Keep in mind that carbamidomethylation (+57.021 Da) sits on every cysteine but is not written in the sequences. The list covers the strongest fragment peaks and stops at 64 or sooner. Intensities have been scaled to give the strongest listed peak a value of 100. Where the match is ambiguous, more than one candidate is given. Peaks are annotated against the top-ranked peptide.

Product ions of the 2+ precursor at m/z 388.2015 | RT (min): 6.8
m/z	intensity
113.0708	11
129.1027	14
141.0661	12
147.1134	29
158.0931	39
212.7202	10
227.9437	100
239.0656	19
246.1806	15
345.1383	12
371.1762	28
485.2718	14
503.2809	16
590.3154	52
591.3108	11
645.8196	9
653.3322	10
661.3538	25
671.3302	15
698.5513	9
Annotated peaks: y5+ 590.3154, a2+ 158.0931, y1+ 147.1134, y6+ 661.3538, y4+ 503.2809, y2+ 246.1806, y4-H2O+ 485.2718, y1-H2O+ 129.1027, int. SEQ 345.1383
Proposed peptides:
1. NASEQVK (almost certain)
Mods: none
Formula: C31H54N10O13
Explained intensity: 48%
Cleavages seen: 5 of 6
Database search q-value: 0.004
Observed mass: 774.388 Da
Order not shown by the fragments: E4-Q5

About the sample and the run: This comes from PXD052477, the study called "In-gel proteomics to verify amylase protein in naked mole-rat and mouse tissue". Species listed for the study: Mus musculus and Heterocephalus glaber. Experimental condition: extract: in-gel tryptic digest. Protein cleavage by trypsin. Mass spectrometer: Orbitrap Exploris 480. Fragmentation method: HCD.